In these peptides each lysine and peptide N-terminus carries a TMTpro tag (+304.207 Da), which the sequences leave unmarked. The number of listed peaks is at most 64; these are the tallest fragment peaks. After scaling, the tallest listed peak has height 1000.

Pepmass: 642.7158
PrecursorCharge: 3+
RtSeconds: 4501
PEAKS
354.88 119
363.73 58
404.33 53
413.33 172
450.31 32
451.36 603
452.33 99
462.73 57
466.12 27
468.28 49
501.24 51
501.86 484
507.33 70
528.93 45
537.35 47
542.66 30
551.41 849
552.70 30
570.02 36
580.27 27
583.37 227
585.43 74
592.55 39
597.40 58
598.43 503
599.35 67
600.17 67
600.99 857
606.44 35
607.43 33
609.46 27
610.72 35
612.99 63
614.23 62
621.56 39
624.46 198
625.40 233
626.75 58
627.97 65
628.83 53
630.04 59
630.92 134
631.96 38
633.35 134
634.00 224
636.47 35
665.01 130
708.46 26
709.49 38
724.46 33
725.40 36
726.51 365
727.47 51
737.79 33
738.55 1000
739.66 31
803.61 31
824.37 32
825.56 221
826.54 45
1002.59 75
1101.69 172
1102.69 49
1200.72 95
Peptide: VLGQDNAVVQFK
Certainty: 0.99
PTMs: only the fixed ones | Molecular formula: C75[13C]14H146N18[15N]4O24 | Calculated monoisotopic mass: 1925.1231 Da | Error: +1.3 ppm | Bond coverage: 7 of 11 | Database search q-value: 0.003 | Protein match: Small ubiquitin-related modifier (Sumo, O97102) | Position in protein: 17-28 | Organism: Drosophila melanogaster | Observed mass: 1925.126 Da | Order not shown by the fragments: L2-Q4, D5-A7
Fragment assignments:
y3^2 363.73
b1 404.33
y4^2 413.33
y1 451.36
y1 M+1 452.33
b7^2 501.86
b8^2 551.41
y2 598.43
y2 M+1 599.35
b9^2 600.99
y8^2 612.99
b10^2 665.01
y3-H2O 708.46
y3-NH3 709.49
y3 726.51
y3 M+1 727.47
b11^2 738.55
y4 825.56
y4 M+1 826.54
b7 1002.59
b8 1101.69
b8 M+1 1102.69
b9 1200.72

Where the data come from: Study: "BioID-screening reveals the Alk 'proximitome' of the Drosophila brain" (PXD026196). Species of origin: Drosophila melanogaster. Conditions of this sample: material: larval brain; extract: streptavidin pull-down of biotinylated proteins. Enzymatic digestion was performed using trypsin. Peptides were fragmented with CID and the spectra were recorded on Orbitrap Fusion Lumos. Fragment tolerance: 0.5 m/z.